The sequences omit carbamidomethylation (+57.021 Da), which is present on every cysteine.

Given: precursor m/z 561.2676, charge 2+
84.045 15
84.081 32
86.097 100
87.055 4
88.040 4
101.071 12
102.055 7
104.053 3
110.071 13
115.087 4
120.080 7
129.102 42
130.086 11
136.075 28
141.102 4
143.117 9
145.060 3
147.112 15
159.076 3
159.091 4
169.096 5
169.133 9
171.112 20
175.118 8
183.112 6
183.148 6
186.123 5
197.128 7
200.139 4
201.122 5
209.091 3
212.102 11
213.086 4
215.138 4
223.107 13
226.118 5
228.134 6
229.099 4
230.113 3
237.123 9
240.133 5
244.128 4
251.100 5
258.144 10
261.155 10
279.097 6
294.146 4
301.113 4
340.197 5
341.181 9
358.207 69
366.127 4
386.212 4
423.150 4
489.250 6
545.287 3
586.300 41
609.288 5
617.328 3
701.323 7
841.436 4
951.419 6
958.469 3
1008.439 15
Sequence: LGSYDPMPNK
Conf.: 99%
Molecular formula: C49H76N12O16S; Precursor error: -1.5 ppm; Intensity explained: 74%; Backbone bonds with an ion: 9 of 9; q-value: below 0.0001; Protein's organism: Mytilus edulis; Measured neutral mass: 1120.521 Da; Order not shown by the fragments: none
Matched peaks:
84.045 15 unassigned
84.081 32 immonium K-17
86.097 100 immonium L/I
87.055 4 immonium N
88.040 4 immonium D
101.071 12 unassigned
102.055 7 unassigned
104.053 3 immonium M
110.071 13 unassigned
115.087 4 unassigned
120.080 7 unassigned
129.102 42 y1-18
130.086 11 y1-17
136.075 28 immonium Y
141.102 4 unassigned
143.117 9 a2
145.060 3 internal GS
147.112 15 y1
159.076 3 unassigned
159.091 4 unassigned
169.096 5 unassigned
169.133 9 unassigned
171.112 20 b2
175.118 8 unassigned
183.112 6 unassigned
183.148 6 unassigned
186.123 5 unassigned
197.128 7 unassigned
200.139 4 unassigned
201.122 5 unassigned
209.091 3 unassigned
212.102 11 internal PN
213.086 4 internal DP
215.138 4 unassigned
223.107 13 internal SY-28
226.118 5 unassigned
228.134 6 unassigned
229.099 4 internal PM
230.113 3 unassigned
237.123 9 unassigned
240.133 5 b3-18
244.128 4 y2-17
251.100 5 internal SY
258.144 10 b3
261.155 10 y2
279.097 6 internal YD
294.146 4 unassigned
301.113 4 unassigned
340.197 5 y3-18
341.181 9 y3-17
358.207 69 y3
366.127 4 internal SYD
386.212 4 unassigned
423.150 4 internal GSYD
489.250 6 y4
545.287 3 unassigned
586.300 41 y5
609.288 5 unassigned
617.328 3 unassigned
701.323 7 y6
841.436 4 unassigned
951.419 6 y8
958.469 3 unassigned
1008.439 15 y9

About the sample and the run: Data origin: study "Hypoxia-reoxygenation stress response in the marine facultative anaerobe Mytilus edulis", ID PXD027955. Sample organism: Mytilus edulis. Sample conditions: material: digestive gland mitochondria; extract: phosphoprotein enrichment; treatment: hypoxia-reoxygenation (10 min anoxia, 15 min reoxygenation). enzyme=trypsin. Spectra from Q Exactive.